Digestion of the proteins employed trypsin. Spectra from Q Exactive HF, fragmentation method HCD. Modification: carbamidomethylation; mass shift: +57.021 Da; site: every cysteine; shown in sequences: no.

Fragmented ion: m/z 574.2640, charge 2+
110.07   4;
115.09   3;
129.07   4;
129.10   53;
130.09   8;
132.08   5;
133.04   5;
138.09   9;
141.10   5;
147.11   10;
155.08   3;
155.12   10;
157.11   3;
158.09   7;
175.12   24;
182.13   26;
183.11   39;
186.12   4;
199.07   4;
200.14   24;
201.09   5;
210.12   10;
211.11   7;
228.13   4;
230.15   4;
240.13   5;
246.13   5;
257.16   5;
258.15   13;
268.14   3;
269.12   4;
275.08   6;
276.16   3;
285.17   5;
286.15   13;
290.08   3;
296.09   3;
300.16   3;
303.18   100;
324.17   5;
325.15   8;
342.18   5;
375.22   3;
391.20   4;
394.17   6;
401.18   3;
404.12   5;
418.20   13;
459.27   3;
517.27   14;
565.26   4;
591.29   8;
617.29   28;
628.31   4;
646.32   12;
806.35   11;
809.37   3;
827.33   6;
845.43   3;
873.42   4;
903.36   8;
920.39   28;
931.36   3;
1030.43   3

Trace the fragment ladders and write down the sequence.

The uncharged mass of the precursor at m/z 574.2640 (2+) is 1146.513 Da.

y series, read from the C-terminus, starting from water plus a proton (19.018):
y1 175.12: +156.10 = R
y2 303.18: +128.06 = Q
y3 418.20: +115.02 = D
y4 517.27: +99.07 = V
y5 646.32: +129.05 = E
y6 806.35: +160.03 = C(+57.02)
y7 920.39: +114.04 = N
From the last y ion up to MH+: 227.13 = possibly A + R, or L/I + N, or Q + V (order not shown)

b series, reading in from the N-terminus, initial value a proton (1.007):
b2 228.13: +227.12 = possibly A + R, or L/I + N, or Q + V (order not shown)
b3 342.18: +114.05 = N

The steps fix {227.12}NCEVDQR, where a mass stands for residues that they leave open.

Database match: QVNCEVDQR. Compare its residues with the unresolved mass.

QV weighs 227.127, for the gap of 227.12.
Calculated mass 1146.509 Da; observed 1146.513 Da.

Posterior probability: 0.99
Annotation:
- y1, 175.12
- y2, 303.18
- y3, 418.20
- y4, 517.27
- y5, 646.32
- y6, 806.35
- y7, 920.39
- b2, 228.13
- b3, 342.18
- y1-H2O, 157.11
- y1-NH3, 158.09
- y2-H2O, 285.17
- y2-NH3, 286.15
- y3-NH3, 401.18
- y5-H2O, 628.31
- y7-NH3, 903.36
- b2-H2O, 210.12
- b2-NH3, 211.11
- b3-H2O, 324.17
- b3-NH3, 325.15
- b7-H2O, 827.33
- a2, 200.14
- prec-H2O²⁺, 565.26
- int. NC, 275.08
- int. CE, 290.08
- int. NCE, 404.12
- imm. C(cam), 133.04